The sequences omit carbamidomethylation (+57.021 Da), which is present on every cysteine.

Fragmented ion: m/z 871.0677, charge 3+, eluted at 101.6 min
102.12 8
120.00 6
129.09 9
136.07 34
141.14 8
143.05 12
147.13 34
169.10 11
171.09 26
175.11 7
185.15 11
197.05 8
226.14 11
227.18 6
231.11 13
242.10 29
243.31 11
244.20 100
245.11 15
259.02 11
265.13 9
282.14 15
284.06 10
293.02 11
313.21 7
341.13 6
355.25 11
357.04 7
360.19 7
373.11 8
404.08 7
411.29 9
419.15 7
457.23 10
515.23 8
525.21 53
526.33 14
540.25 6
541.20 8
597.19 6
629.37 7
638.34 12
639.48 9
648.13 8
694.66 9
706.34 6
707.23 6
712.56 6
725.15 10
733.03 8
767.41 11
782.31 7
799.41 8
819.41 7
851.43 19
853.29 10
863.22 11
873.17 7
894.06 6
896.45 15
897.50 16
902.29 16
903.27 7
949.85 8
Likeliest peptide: VAAVDDESDYQTEYEEELPAIPK
Estimated confidence: 99%
Molecular formula: C114H171N25O45; Error: -1.8 ppm; Explained intensity: 50%; Bond coverage: 11 of 22; Order not fixed by the main ion series: V1-A2, D5-D9, Y10-Q11, T12-E15, P19-I21
Annotation:
244.20,y2
525.21,y5
136.07,imm(Y)
147.13,y1
242.10,b3
171.09,b2
902.29,b9
896.45,y8
526.33,y5 iso1
638.34,y6
143.05,a2
767.41,y7
226.14,y2-H2O
129.09,y1-H2O
411.29,y4-NH3
313.21,a4
903.27,b9 iso1
341.13,b4
597.19,b11++

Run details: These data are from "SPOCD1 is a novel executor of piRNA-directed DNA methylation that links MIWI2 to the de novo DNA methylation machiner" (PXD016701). Taxonomy: Mus musculus. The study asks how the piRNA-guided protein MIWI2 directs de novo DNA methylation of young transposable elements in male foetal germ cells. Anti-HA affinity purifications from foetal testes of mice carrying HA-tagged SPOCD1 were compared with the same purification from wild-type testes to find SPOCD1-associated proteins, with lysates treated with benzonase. The sample: material: foetal testis; time: embryonic day 16.5; genotype: wild type; treatment: benzonase; extract: anti-HA immunoprecipitation. Protease: trypsin. Data were collected with HCD fragmentation on Orbitrap Fusion Lumos. Fragment tolerance: 0.5 m/z.